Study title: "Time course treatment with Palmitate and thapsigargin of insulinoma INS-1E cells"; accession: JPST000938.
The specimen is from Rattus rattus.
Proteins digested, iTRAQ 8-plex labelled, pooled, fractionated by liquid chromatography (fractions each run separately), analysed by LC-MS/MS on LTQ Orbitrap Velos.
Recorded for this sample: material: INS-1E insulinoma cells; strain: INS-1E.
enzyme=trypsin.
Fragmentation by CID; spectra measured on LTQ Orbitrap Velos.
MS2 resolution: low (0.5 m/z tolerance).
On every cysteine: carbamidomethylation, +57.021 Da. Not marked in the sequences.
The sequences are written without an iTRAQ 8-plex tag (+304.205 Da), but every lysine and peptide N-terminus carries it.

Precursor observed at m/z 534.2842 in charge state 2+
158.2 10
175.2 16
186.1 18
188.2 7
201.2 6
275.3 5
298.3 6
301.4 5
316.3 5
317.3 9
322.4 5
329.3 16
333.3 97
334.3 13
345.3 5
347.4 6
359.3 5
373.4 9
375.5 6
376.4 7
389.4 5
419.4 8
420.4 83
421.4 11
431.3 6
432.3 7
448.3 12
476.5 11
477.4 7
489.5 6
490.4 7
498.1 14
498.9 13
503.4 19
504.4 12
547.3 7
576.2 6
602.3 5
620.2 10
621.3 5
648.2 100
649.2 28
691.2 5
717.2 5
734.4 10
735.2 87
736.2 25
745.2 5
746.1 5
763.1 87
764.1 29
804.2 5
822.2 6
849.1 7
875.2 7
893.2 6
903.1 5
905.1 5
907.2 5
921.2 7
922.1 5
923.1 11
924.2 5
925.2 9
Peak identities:
175.2	y(1)
333.3	y(3)
448.3	y(4)
547.3	y(5)
648.2	y(6)
420.4	b(1)
620.2	b(3)
735.2	b(4)
158.2	y(1)-NH3
431.3	y(4)-NH3
503.4	b(2)-H2O
602.3	b(3)-H2O
421.4	b(1) isotope
621.3	b(3) isotope
649.2	y(6) isotope
736.2	b(4) isotope
Proposed peptides:
- DTVDSAR (prob. 98%)
Precursor error: -2.2 ppm | Cleavages seen: 5 of 6 | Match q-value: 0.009 | Stretches of unproven order: S5-A6